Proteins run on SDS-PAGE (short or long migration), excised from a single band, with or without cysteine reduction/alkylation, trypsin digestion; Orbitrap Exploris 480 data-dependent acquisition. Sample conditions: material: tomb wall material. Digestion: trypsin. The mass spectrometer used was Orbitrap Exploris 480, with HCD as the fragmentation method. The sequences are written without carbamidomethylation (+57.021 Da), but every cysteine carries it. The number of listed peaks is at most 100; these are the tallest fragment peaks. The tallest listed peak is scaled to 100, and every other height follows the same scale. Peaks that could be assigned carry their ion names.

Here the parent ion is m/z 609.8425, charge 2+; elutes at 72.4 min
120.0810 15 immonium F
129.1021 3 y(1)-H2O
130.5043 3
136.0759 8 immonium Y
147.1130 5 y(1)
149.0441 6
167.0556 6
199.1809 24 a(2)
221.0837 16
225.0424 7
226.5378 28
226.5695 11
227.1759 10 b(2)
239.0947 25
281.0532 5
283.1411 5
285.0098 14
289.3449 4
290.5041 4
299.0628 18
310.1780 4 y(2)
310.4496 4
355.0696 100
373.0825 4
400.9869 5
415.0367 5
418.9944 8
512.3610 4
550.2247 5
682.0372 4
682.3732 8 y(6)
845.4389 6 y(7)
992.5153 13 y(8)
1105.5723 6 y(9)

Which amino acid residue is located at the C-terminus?
The residue is lysine (K).

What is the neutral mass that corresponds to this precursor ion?
1217.670 Da, i.e. (m/z − 1.00728) × 2.

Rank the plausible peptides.
ILFYTGITYK, probability 0.99

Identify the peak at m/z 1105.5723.
m/z 1105.5723, ion y(9), the last 9 residues (LFYTGITYK), charge 1+.

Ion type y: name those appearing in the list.
y1, y2, y6, y7, y8 and y9.